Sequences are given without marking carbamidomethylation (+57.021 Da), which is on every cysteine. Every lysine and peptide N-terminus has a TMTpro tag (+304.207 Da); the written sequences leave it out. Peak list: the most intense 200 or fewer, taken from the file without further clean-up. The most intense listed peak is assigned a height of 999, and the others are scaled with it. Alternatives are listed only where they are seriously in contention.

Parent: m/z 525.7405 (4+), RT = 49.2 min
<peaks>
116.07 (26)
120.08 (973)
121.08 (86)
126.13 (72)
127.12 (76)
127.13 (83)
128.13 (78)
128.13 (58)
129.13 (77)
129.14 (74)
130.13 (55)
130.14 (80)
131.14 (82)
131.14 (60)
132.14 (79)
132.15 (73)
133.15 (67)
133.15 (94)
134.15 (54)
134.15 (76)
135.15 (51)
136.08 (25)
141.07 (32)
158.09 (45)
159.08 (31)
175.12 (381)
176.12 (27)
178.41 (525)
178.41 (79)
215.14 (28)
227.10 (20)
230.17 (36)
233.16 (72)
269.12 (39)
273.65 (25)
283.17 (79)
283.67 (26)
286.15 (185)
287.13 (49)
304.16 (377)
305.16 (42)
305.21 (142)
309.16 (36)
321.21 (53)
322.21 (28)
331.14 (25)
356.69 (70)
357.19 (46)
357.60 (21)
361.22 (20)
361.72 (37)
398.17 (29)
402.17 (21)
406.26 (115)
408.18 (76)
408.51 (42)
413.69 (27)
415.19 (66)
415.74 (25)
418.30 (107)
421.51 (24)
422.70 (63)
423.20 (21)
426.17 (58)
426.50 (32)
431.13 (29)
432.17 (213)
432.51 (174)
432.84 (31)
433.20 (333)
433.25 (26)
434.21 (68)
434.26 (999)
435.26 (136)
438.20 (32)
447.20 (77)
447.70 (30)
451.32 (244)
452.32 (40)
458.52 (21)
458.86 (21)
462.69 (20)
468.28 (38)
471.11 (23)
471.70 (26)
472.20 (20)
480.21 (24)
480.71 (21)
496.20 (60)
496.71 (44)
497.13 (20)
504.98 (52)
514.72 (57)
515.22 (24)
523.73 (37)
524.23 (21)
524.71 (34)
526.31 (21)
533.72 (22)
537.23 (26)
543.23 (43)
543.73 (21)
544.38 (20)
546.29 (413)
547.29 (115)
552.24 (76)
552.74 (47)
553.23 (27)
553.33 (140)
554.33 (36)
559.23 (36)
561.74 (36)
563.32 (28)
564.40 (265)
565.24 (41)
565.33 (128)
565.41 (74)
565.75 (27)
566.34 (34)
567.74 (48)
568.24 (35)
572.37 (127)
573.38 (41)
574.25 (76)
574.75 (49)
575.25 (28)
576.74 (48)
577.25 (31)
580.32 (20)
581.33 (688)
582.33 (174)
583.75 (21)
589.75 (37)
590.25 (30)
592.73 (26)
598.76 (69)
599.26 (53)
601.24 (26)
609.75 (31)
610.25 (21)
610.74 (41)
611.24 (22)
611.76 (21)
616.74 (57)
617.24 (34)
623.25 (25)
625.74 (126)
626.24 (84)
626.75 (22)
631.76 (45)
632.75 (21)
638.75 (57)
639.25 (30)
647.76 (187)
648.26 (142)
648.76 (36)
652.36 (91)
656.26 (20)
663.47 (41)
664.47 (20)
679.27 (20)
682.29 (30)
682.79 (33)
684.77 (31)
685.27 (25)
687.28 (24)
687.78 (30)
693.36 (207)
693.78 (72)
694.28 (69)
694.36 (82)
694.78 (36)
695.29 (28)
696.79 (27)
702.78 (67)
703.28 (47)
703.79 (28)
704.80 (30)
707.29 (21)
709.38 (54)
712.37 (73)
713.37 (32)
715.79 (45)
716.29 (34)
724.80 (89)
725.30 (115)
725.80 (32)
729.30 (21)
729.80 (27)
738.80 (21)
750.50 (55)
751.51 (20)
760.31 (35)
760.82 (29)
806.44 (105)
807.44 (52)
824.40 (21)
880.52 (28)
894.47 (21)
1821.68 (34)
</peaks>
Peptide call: EFAGEDTSDLFLEER with a calcium ion in place of two protons (+37.947 Da) (unlocalised) [90%]
Source protein: Exportin-1 (XPO1, O14980); Species: Homo sapiens
Fragment assignments:
- y1+, 175.12
- y2+, 304.16
- y3+, 433.20
- y4+, 546.29
- y4++, 273.65
- y5+, 693.36
- y6+, 806.44
- y7++, 480.21
- y8++, 523.73
- y9++, 574.25
- y10++, 631.76
- y12++, 724.80
- y13++, 760.31
- b1+, 434.26
- b2+, 581.33
- b3+, 652.36
- b4+, 709.38
- y1-NH3+, 158.09
- y2-H2O+, 286.15
- y2-NH3+, 287.13
- y3-H2O+, 415.19
- y7-NH3++, 471.70
- y8-H2O++, 514.72
- y9-H2O++, 565.24
- y10-NH3++, 623.25
- y11-H2O++, 687.28
- y12-H2O++, 715.79
- b2-H2O+, 563.32
- a1+, 406.26
- a2+, 553.33
- immonium F, 120.08
- intact tag, 305.21
- tag reporter, 126.13
- tag reporter, 127.12
- tag reporter, 127.13
- tag reporter, 128.13
- tag reporter, 128.13
- tag reporter, 129.13
- tag reporter, 129.14
- tag reporter, 130.13
- tag reporter, 130.14
- tag reporter, 131.14
- tag reporter, 131.14
- tag reporter, 132.14
- tag reporter, 132.15
- tag reporter, 133.15
- tag reporter, 133.15
- tag reporter, 134.15
- tag reporter, 134.15
- tag reporter, 135.15
- immonium F 13C, 121.08
- y1+ 13C, 176.12
- y2+ 13C, 305.16
- y3+ 13C, 434.21
- b1+ 13C, 435.26
- y7-NH3++ 13C, 472.20
- y7++ 13C, 480.71
- y8-H2O++ 13C, 515.22
- y8++ 13C, 524.23
- y4+ 13C, 547.29
- a2+ 13C, 554.33
- y9-H2O++ 13C, 565.75
- y9++ 13C, 574.75
- y9++ 13C2, 575.25
- b2+ 13C, 582.33
- y11-H2O++ 13C, 687.78
- y5+ 13C, 694.36
- y12-H2O++ 13C, 716.29
- y12++ 13C, 725.30
- y12++ 13C2, 725.80
- y13++ 13C, 760.82
- y6+ 13C, 807.44

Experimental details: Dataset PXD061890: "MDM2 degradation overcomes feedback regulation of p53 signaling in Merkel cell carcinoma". Sample from Homo sapiens. Enzymatic digestion was performed using trypsin. Acquisition details: instrument Orbitrap Fusion Lumos, fragmentation HCD.